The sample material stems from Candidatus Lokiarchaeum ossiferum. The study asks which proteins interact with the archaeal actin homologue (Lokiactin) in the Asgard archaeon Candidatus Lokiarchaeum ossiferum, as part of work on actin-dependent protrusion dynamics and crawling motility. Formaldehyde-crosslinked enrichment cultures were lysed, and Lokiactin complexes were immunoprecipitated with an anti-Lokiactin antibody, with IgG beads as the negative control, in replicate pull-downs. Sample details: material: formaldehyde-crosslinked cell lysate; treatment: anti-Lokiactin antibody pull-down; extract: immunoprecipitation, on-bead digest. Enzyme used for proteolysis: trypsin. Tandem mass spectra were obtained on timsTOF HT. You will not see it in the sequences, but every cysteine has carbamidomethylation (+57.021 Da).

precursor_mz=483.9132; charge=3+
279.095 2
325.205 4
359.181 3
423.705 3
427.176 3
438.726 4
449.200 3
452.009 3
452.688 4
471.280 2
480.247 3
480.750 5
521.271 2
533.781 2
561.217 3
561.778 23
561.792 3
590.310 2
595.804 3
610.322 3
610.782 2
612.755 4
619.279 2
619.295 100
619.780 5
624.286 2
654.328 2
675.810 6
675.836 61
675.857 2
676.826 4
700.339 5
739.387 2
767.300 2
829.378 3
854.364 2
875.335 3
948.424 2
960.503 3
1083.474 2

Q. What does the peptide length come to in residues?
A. Number of residues: 11.

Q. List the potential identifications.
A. VLDYLEEEQRR
ID confidence: 0.99

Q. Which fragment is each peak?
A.
internal-DY: 279.095
y5++: 359.181
y6++: 423.705
y7++: 480.247
y8++: 561.778
y9-NH3++: 610.782
y9++: 619.295
y10++: 675.836
y5-NH3: 700.339
y6-NH3: 829.378

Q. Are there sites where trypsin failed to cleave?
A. After R10; 1 in total.